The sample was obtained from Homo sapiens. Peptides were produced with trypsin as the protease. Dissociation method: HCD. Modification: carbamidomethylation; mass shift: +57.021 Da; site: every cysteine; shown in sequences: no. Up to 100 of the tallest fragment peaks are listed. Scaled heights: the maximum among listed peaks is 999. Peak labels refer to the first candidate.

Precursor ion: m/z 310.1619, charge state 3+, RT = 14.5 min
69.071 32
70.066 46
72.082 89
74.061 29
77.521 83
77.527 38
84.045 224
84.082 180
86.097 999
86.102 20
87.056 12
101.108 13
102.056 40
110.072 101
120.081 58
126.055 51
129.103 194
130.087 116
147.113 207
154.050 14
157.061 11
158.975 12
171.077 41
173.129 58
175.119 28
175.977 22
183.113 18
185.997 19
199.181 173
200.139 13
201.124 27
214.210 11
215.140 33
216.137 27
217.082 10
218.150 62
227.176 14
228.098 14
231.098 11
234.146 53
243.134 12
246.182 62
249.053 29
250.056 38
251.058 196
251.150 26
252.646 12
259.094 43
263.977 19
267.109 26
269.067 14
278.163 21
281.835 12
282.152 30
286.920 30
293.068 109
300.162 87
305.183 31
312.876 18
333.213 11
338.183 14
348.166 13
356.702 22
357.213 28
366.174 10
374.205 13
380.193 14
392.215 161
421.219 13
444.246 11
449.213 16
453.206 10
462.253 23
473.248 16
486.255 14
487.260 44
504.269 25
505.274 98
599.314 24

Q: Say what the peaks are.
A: 72.082: immonium V, 74.061: y1^2, 84.045: immonium E-H2O, 84.082: immonium K-NH3, 86.097: immonium L/I, 101.108: immonium K, 102.056: a1, 110.072: immonium H, 129.103: y1-H2O, 130.087: y1-NH3, 147.113: y1, 173.129: int(SL-CO), 183.113: int(SL-H2O), 201.124: int(SL), 216.137: y2-H2O, 217.082: b2, 234.146: y2, 251.150: int(LH), 267.109: int(HE), 300.162: y5^2, 333.213: y3, 338.183: int(SLH), 348.166: b6^2, 356.702: y6^2, 366.174: int(HEV), 380.193: int(LHE), 444.246: y4-H2O, 449.213: b4-H2O, 453.206: int(HEVS), 462.253: y4, 599.314: y5

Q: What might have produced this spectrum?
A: ESLHEVSK, 99%

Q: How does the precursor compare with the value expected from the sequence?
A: theoretical_mz=310.1627; error=-2.5 ppm.

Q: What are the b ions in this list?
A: b2 and b6.

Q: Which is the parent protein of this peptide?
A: Mitochondrial import inner membrane translocase subunit TIM44 (TIMM44, O43615), residues 131 to 138.